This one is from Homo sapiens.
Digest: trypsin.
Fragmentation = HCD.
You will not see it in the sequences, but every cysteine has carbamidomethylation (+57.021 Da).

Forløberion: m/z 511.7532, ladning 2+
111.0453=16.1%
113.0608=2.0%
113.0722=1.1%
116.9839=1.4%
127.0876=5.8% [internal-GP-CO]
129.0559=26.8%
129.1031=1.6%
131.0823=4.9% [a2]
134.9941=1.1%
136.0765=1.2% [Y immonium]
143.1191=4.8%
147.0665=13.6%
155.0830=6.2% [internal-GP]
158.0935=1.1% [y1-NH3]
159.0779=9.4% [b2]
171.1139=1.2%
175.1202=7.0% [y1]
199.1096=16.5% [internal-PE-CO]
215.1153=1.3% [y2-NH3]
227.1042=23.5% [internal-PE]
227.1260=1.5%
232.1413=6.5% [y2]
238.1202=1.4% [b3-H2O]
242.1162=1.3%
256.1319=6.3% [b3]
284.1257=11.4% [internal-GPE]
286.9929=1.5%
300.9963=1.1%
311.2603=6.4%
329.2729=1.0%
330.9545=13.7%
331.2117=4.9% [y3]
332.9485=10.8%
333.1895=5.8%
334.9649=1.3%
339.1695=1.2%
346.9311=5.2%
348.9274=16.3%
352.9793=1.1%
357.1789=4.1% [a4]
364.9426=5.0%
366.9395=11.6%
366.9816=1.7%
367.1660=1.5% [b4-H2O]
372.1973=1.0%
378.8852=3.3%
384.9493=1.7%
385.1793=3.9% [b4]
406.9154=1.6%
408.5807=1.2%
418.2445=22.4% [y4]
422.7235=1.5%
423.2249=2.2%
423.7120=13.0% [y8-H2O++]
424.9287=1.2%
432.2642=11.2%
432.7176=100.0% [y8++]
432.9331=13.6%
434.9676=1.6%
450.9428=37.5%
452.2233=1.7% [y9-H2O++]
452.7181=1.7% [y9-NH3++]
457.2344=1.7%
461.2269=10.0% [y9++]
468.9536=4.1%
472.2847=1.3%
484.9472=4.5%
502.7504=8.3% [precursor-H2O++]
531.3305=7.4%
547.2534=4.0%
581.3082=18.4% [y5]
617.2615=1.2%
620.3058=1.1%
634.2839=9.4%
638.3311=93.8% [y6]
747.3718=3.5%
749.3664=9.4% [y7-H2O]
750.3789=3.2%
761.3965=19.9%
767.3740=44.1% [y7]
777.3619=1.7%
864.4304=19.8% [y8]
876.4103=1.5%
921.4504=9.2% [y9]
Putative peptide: TGPEGYSVGR, 99%
PTMs: none
Calculated mass: 1021.4829 Da
Error: +8.8 ppm
Order not fixed by the main ion series: none